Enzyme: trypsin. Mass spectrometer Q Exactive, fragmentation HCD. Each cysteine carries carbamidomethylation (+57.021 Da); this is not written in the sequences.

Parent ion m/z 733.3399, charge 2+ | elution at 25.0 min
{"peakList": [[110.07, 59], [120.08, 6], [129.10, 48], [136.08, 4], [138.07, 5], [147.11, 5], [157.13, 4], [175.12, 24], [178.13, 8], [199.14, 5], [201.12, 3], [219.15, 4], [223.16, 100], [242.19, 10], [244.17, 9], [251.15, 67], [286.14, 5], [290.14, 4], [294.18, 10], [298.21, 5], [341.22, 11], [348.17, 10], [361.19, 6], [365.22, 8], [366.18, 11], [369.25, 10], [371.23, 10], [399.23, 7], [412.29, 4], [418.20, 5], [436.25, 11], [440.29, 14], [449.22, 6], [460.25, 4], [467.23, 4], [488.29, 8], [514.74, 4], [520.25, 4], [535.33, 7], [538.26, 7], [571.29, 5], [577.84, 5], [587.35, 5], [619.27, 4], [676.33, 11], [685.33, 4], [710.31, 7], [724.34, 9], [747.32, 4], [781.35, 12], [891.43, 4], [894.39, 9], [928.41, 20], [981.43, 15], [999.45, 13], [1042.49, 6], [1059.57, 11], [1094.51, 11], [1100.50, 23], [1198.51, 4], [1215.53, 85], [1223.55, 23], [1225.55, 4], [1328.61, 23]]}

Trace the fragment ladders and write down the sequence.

Given a precursor m/z of 733.3399 and a charge of 2+, the neutral mass equals 1464.665 Da.

We read the y series from the C-terminus, starting from water plus a proton (19.018):
y1 175.12: +156.10 = R
y3 418.20: +243.08 = a gap that fits D + Q, or E + N (order open)
y5 710.31: +292.11 = a gap that fits E + Y (order open)
y6 781.35: +71.04 = A
y7 928.41: +147.06 = F
y8 999.45: +71.04 = A
y9 1100.50: +101.05 = T
y10 1215.53: +115.03 = D
y11 1328.61: +113.08 = L/I
From the last y ion to the whole peptide (MH+): 137.06 = H

The b ladder begins at 1.007 (a proton) and is read from the N-terminus:
b2 251.15: +250.14 = a gap that fits H + L/I (order open)
b3 366.18: +115.03 = D
b4 467.23: +101.05 = T
b5 538.26: +71.03 = A
b6 685.33: +147.07 = F

Partial sequence: HLDTAFA<gap 292.11><gap 243.08>R. Any L could be I.

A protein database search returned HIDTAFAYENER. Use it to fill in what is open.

292.11 Da is YE, whose residues add up to 292.106.
243.08 Da is NE, whose residues add up to 243.086.
Its calculated mass is 1464.663 Da, and the precursor gives 1464.665.

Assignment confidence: 99%
Peak labels: 110.07 is Imm-H, 120.08 is Imm-F, 136.08 is Imm-Y, 175.12 is y1, 223.16 is a2, 251.15 is b2, 348.17 is b3-H2O, 366.18 is b3, 418.20 is y3, 449.22 is b4-H2O, 467.23 is b4, 520.25 is b5-H2O, 538.26 is b5, 685.33 is b6, 710.31 is y5, 724.34 is prec-H2O++, 781.35 is y6, 928.41 is y7, 981.43 is y8-H2O, 999.45 is y8, 1100.50 is y9, 1198.51 is y10-NH3, 1215.53 is y10, 1328.61 is y11
Probable co-eluting peptide: IKELSFQAEEDR (2+, m/z 732.87): 242.19 is b2, 290.14 is y2, 371.23 is b3, 619.27 is y5, 747.32 is y6, 894.39 is y7, 1094.51 is y9, 1223.55 is y10